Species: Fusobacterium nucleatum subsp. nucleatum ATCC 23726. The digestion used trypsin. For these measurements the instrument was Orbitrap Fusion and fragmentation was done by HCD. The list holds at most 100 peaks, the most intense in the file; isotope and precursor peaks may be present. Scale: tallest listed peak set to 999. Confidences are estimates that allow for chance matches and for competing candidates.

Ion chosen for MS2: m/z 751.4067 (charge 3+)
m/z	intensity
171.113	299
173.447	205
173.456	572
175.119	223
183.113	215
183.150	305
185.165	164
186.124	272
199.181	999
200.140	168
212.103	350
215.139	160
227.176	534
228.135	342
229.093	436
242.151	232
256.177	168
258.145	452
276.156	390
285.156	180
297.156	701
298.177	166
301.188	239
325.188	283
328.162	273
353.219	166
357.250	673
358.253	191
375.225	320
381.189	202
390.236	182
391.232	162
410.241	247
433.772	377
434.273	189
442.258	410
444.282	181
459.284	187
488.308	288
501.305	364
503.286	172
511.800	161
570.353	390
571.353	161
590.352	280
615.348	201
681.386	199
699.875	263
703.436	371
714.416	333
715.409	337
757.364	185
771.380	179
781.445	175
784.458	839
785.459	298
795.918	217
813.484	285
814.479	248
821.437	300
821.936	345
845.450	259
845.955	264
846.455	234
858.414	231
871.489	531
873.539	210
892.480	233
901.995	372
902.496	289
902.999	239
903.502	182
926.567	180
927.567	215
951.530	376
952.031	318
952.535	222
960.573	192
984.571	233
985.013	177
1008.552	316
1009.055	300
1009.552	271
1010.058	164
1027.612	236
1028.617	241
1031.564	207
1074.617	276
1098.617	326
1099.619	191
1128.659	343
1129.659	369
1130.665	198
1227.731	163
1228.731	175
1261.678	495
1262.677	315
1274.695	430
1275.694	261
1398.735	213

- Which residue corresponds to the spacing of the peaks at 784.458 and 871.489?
  The gap is 87.031, which matches serine (S), residue mass 87.032.

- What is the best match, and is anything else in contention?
  LGINNVTAAHYNLSPAQLVEK
Confidence: 99%

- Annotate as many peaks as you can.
  171.113 (b2), 258.145 (y2-H2O), 276.156 (y2), 285.156 (internal-GIN), 297.156 (internal-PAQ), 298.177 (internal-LSP), 328.162 (internal-NNV), 375.225 (y3), 381.189 (internal-TAAH), 410.241 (internal-PAQL), 488.308 (y4), 699.875 (y12++), 784.458 (y7), 785.459 (y7 13C), 821.437 (y15++), 821.936 (y15++ 13C), 871.489 (y8), 984.571 (y9), 985.013 (y18++), 1098.617 (y10), 1099.619 (y10 13C), 1261.678 (y11), 1262.677 (y11 13C), 1398.735 (y12)
Probable second peptide in the scan: RVWKPNLQVTTLVVNGSPIK (3+, m/z 750.44): 256.177 (b2), 357.250 (y3), 442.258 (b3), 444.282 (y4), 501.305 (y5), 570.353 (b4), 615.348 (y6), 714.416 (y7), 781.445 (b6), 813.484 (y8), 926.567 (y9), 1027.612 (y10), 1128.659 (y11), 1227.731 (y12)